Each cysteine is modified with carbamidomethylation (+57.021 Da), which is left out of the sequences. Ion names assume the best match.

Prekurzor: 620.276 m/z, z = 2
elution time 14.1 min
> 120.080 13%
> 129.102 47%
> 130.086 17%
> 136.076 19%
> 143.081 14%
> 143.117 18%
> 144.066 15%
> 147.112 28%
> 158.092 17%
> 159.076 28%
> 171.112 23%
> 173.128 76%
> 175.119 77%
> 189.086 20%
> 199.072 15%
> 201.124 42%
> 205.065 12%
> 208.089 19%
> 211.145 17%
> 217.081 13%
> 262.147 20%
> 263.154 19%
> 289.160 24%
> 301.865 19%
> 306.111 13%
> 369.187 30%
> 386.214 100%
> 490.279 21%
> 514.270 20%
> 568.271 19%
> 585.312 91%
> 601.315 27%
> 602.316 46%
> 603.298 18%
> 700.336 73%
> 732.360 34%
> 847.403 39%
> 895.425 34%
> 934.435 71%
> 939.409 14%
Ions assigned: 386.214 y(3) | 585.312 y(5) | 175.119 y(1) | 700.336 y(6) | 934.435 y(8) | 847.403 y(7) | 369.187 y(3)-NH3 | 159.076 b(2) | 289.160 y(2) | 514.270 y(4) | 158.092 y(1)-NH3 | 306.111 b(3) | 120.080 Imm-F | 205.065 GM[+15.9949] internal
Ranked matches:
1. TGM[+15.9949]SFDAQPNR: high, 99%
Formula: C50H78N16O19S; Bond coverage: 9 of 10; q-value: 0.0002; Precursor neutral mass: 1238.537 Da; Stretches of unproven order: T1-G2

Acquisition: Protein cleavage by trypsin. The measurements used Q Exactive as the mass spectrometer and HCD for fragmentation.